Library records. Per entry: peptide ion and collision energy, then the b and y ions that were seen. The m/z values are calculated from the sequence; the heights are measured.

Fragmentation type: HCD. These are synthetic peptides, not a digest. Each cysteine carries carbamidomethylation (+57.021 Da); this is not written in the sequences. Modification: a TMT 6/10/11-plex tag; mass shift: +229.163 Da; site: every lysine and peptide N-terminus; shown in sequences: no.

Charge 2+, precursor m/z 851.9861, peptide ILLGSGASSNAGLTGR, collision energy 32
> 175.1190 11.0 = y1+
> 232.1404 5.0 = y2+
> 333.1881 7.0 = y3+
> 343.2543 97.0 = b1+
> 446.2722 3.0 = y4+
> 456.3383 93.0 = b2+
> 503.2936 7.0 = y5+
> 569.4224 67.0 = b3+
> 574.3307 8.0 = y6+
> 626.4438 19.0 = b4+
> 680.8626 1.0 = y15++
> 688.3737 4.0 = y7+
> 713.4759 16.0 = b5+
> 770.4974 8.0 = b6+
> 775.4057 8.0 = y8+
> 841.5345 16.0 = b7+
> 862.4377 13.0 = y9+
> 928.5665 9.0 = b8+
> 933.4749 9.0 = y10+
> 990.4963 23.0 = y11+
> 1015.5985 5.0 = b9+
> 1077.5283 22.0 = y12+
> 1129.6415 9.0 = b10+
> 1134.5498 100.0 = y13+
> 1200.6786 9.0 = b11+
> 1247.6339 67.0 = y14+
> 1257.7001 11.0 = b12+
> 1360.7179 87.0 = y15+
> 1370.7841 8.0 = b13+
> 1471.8318 2.0 = b14+
> 1528.8533 6.0 = b15+

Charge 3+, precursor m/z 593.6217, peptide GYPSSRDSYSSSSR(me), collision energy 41
> 189.1346 58.0 = y1+
> 276.1666 7.0 = y2+
> 287.1917 30.0 = b1+
> 350.6667 2.0 = y6++
> 363.1987 12.0 = y3+
> 394.1827 2.0 = y7++
> 439.2401 10.0 = b6++
> 450.2550 100.0 = b2+
> 496.7536 22.0 = b7++
> 529.7467 4.0 = y9++
> 537.2627 57.0 = y5+
> 540.2696 9.0 = b8++
> 547.3077 2.0 = b3+
> 573.2627 4.0 = y10++
> 616.7787 3.0 = y11++
> 621.8013 9.0 = b9++
> 634.3398 26.0 = b4+
> 665.3173 28.0 = b10++
> 700.3260 22.0 = y6+
> 708.8333 10.0 = b11++
> 721.3718 12.0 = b5+
> 746.8368 5.0 = y13++
> 752.3493 8.0 = b12++
> 787.3581 41.0 = y7+
> 795.8653 8.0 = b13++
> 902.3850 25.0 = y8+

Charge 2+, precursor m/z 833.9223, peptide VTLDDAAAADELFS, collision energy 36
> 253.1183 19.2 = y2+
> 329.2386 11.0 = b1+
> 430.2863 9.6 = b2+
> 543.3704 12.3 = b3+
> 658.3973 21.9 = b4+
> 773.4243 89.0 = b5+
> 844.4614 100.0 = b6+
> 915.4985 91.8 = b7+
> 986.5356 48.0 = b8+
> 1057.5728 21.9 = b9+
> 1172.5996 21.9 = b10+
> 1301.6422 20.6 = b11+

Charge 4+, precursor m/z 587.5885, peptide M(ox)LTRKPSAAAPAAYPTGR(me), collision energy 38
> 189.1346 8.0 = y1+
> 222.6319 28.0 = y4++
> 246.1561 4.0 = y2+
> 304.1635 5.0 = y5++
> 347.2037 13.0 = y3+
> 375.2007 3.0 = y7++
> 423.7271 10.0 = y8++
> 444.2565 100.0 = y4+
> 453.9443 1.0 = b8+++
> 477.6233 5.0 = b9+++
> 501.3023 12.0 = b10+++
> 533.6533 9.0 = b11+++
> 557.3323 25.0 = b12+++
> 581.0114 16.0 = b13+++
> 586.3389 8.0 = y15+++
> 607.3198 18.0 = y5+
> 620.0214 1.0 = y16+++
> 635.3658 2.0 = b14+++
> 657.7161 2.0 = y17+++
> 678.3569 19.0 = y6+
> 680.4128 2.0 = b8++
> 715.9313 8.0 = b9++
> 749.3940 12.0 = y7+
> 751.4499 13.0 = b10++
> 799.9763 1.0 = b11++
> 835.4948 10.0 = b12++
> 846.4468 8.0 = y8+
> 871.0134 8.0 = b13++

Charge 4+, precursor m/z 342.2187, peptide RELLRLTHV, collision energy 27
> 118.0863 32.0 = y1+
> 193.6393 5.0 = b1++
> 255.1452 5.0 = y2+
> 258.1606 8.0 = b2++
> 299.8659 15.0 = b5+++
> 314.7026 6.0 = b3++
> 337.5606 2.0 = b6+++
> 356.1928 2.0 = y3+
> 369.7347 4.0 = y6++
> 371.2447 38.0 = b4++
> 416.9294 100.0 = b8+++
> 426.2767 3.0 = y7++
> 449.2952 5.0 = b5++
> 469.2769 2.0 = y4+
> 505.8372 2.0 = b6++
> 556.3611 22.0 = b7++

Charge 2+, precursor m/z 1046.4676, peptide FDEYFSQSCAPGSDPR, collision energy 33
> 175.1190 10.0 = y1+
> 272.1717 100.0 = y2+
> 377.2386 2.0 = b1+
> 492.2656 10.0 = b2+
> 621.3082 6.0 = b3+
> 628.3049 1.0 = y6+
> 784.3715 6.0 = b4+
> 931.4399 5.0 = b5+
> 1018.4719 1.0 = b6+
> 1146.5305 3.0 = b7+
> 1233.5625 2.0 = b8+
> 1393.5931 4.0 = b9+
> 1464.6302 5.0 = b10+
> 1820.7635 7.0 = b14+

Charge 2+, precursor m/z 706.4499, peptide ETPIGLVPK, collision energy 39
> 359.2128 32.0 = b1+
> 376.2757 11.0 = y1+
> 460.2605 30.0 = b2+
> 473.3285 100.0 = y2+
> 557.3132 1.0 = b3+
> 572.3969 10.0 = y3+
> 670.3973 6.0 = b4+
> 685.4810 2.0 = y4+
> 727.4188 17.0 = b5+
> 742.5024 8.0 = y5+
> 840.5028 21.0 = b6+
> 855.5865 1.0 = y6+
> 939.5712 12.0 = b7+
> 952.6393 6.0 = y7+
> 1053.6869 1.0 = y8+

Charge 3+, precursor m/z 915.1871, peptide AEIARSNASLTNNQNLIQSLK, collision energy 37
> 301.2073 18.0 = b1+
> 376.2757 100.0 = y1+
> 385.7397 6.0 = b5++
> 429.2558 4.0 = b6++
> 430.2499 40.0 = b2+
> 486.2772 4.0 = b7++
> 489.3598 39.0 = y2+
> 521.7958 5.0 = b8++
> 543.3340 28.0 = b3+
> 565.3118 22.0 = b9++
> 576.3918 76.0 = y3+
> 614.3711 20.0 = b4+
> 621.8538 13.0 = b10++
> 672.3777 17.0 = b11++
> 704.4504 61.0 = y4+
> 729.3991 34.0 = b12++
> 751.4304 2.0 = y11++
> 770.4722 6.0 = b5+
> 786.4206 47.0 = b13++
> 817.5345 42.0 = y5+
> 850.4499 36.0 = b14++
> 907.4713 54.0 = b15++
> 930.6185 12.0 = y6+
> 964.0134 6.0 = b16++
> 971.5472 6.0 = b7+
> 1020.5554 3.0 = b17++
> 1042.5842 6.0 = b8+
> 1044.6615 10.0 = y7+
> 1084.5847 7.0 = b18++
> 1129.6163 10.0 = b9+
> 1242.7003 10.0 = b10+
> 1343.7480 6.0 = b11+
> 1457.7910 9.0 = b12+
> 1571.8339 7.0 = b13+

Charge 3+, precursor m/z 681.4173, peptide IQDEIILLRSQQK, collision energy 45
> 343.2543 41.0 = b1+
> 376.2757 57.0 = y1+
> 471.3128 21.0 = b2+
> 494.8087 2.0 = y6++
> 504.3343 21.0 = y2+
> 551.3507 2.0 = y7++
> 586.3398 61.0 = b3+
> 607.8928 2.0 = y8++
> 632.3929 12.0 = y3+
> 662.4135 3.0 = b9++
> 664.4348 5.0 = y9++
> 715.3824 100.0 = b4+
> 719.4249 29.0 = y4+
> 728.9561 12.0 = y10++
> 786.4695 4.0 = y11++
> 828.4664 73.0 = b5+
> 850.4988 5.0 = y12++
> 875.5260 4.0 = y5+
> 941.5505 33.0 = b6+
> 988.6101 5.0 = y6+
> 1054.6345 13.0 = b7+
> 1101.6942 9.0 = y7+
> 1167.7186 5.0 = b8+
> 1214.7782 8.0 = y8+
> 1456.9049 4.0 = y10+

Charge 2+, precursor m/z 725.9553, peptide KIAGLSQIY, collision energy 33
> 182.0812 3.0 = y1+
> 295.1652 5.0 = y2+
> 414.7890 5.0 = b4++
> 471.3311 12.0 = b5++
> 514.8470 19.0 = b6++
> 578.8763 100.0 = b7++
> 587.4281 4.0 = b1+
> 635.4184 35.0 = b8++
> 700.5121 2.0 = b2+
> 771.5493 2.0 = b3+
> 828.5707 3.0 = b4+
> 941.6548 4.0 = b5+
> 1028.6869 5.0 = b6+
> 1156.7454 6.0 = b7+

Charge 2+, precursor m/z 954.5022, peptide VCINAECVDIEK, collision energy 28
> 329.2386 61.0 = b1+
> 376.2757 68.0 = y1+
> 489.2693 40.0 = b2+
> 505.3183 35.0 = y2+
> 602.3533 31.0 = b3+
> 618.4024 100.0 = y3+
> 716.3962 28.0 = b4+
> 733.4293 28.0 = y4+
> 787.4333 19.0 = b5+
> 790.3865 2.0 = y11++
> 832.4977 11.0 = y5+
> 916.4760 30.0 = b6+
> 992.5284 23.0 = y6+
> 1076.5066 10.0 = b7+
> 1121.5710 14.0 = y7+
> 1175.5751 9.0 = b8+
> 1192.6082 13.0 = y8+
> 1290.6019 38.0 = b9+
> 1306.6510 17.0 = y9+
> 1403.6860 7.0 = b10+
> 1419.7351 4.0 = y10+
> 1532.7286 11.0 = b11+
> 1579.7657 12.0 = y11+

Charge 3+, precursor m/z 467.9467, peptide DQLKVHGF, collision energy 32
> 166.0863 5.0 = y1+
> 223.1077 5.0 = y2+
> 345.1971 4.0 = b1+
> 360.1666 13.0 = y3+
> 459.2350 2.0 = y4+
> 472.3025 92.0 = b4++
> 473.2557 12.0 = b2+
> 521.8367 100.0 = b5++
> 586.3398 3.0 = b3+
> 590.3661 9.0 = b6++

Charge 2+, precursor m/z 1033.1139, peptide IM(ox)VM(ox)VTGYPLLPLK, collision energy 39
> 343.2543 25.0 = b1+
> 376.2757 41.0 = y1+
> 489.3598 4.0 = y2+
> 490.2897 11.0 = b2+
> 586.4125 100.0 = y3+
> 589.3581 6.0 = b3+
> 699.4966 15.0 = y4+
> 736.3935 3.0 = b4+
> 835.4619 2.0 = b5+
> 909.6335 23.0 = y6+
> 936.5096 1.0 = b6+
> 993.5311 3.0 = b7+
> 1072.6968 2.0 = y7+
> 1129.7183 5.0 = y8+
> 1156.5944 3.0 = b8+
> 1230.7659 3.0 = y9+
> 1329.8344 1.0 = y10+